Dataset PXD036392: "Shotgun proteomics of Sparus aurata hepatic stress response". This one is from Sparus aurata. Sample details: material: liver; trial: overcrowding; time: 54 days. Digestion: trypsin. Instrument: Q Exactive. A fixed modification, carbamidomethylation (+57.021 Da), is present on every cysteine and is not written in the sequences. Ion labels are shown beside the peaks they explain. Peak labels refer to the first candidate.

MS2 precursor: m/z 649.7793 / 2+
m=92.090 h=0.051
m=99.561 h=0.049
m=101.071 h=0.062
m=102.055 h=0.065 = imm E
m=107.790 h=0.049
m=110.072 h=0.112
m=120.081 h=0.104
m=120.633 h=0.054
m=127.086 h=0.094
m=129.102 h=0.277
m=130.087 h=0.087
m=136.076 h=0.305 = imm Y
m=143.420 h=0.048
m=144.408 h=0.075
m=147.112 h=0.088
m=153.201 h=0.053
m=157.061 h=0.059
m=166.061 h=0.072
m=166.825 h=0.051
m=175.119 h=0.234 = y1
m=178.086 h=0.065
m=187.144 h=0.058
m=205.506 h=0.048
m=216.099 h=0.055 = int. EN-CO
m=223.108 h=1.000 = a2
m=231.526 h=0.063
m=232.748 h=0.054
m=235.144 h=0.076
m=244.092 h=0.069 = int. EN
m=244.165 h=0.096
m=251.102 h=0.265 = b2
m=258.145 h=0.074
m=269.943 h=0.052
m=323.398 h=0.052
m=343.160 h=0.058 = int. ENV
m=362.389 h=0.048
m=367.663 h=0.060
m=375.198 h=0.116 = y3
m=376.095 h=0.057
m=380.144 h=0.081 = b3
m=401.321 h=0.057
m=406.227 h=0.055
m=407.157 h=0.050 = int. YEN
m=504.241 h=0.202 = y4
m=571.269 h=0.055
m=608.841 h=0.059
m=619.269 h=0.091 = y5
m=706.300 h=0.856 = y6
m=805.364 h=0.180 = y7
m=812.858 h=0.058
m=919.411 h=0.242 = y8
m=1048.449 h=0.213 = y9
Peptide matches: {"SYENVSDEAER": "99%"}
Monoisotopic mass: 1297.5422 Da
Mass error: +1.4 ppm
Intensity explained: 62%
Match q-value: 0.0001
Protein match: Golgin B1 (golgb1, A0A671VXN4)
Residues: 1599-1609
Observed mass: 1297.544 Da